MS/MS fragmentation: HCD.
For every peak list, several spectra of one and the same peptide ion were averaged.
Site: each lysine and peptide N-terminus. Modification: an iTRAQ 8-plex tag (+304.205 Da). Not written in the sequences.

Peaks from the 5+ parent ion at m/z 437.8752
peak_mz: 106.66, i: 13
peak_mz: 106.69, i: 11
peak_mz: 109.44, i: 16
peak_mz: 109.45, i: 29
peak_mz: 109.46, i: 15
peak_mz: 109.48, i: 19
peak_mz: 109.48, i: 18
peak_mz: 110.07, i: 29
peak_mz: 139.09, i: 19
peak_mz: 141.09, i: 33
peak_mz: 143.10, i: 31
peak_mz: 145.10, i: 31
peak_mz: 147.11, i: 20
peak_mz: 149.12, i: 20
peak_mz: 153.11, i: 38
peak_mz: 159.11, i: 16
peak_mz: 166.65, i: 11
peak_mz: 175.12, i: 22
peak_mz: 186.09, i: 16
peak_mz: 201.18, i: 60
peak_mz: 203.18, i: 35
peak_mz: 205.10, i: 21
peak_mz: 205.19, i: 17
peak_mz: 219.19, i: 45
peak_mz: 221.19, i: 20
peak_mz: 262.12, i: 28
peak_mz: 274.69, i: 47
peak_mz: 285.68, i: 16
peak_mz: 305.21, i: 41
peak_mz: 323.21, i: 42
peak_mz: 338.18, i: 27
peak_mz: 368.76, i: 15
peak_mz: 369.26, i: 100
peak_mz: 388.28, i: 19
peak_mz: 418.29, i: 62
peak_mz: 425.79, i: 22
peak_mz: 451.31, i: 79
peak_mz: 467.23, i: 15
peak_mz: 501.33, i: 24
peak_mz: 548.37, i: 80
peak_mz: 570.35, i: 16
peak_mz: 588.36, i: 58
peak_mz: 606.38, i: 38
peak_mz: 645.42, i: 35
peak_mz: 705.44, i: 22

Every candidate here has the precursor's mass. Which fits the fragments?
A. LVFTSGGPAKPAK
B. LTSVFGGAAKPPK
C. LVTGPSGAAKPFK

B: LTSVFGGAAKPPK. Ion types: b and y; matched: 2 for A, 8 for B and 2 for C.

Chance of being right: 99%
Explained peaks: 451.31 y1 | 548.37 y2 | 274.69 y2 2+ | 645.42 y3 | 323.21 y3 2+ | 418.29 b1 | 606.38 b3 | 705.44 b4 | 501.33 b2-H2O | 588.36 b3-H2O | 186.09 GGA internal | 262.12 FGG internal | 305.21 tag ion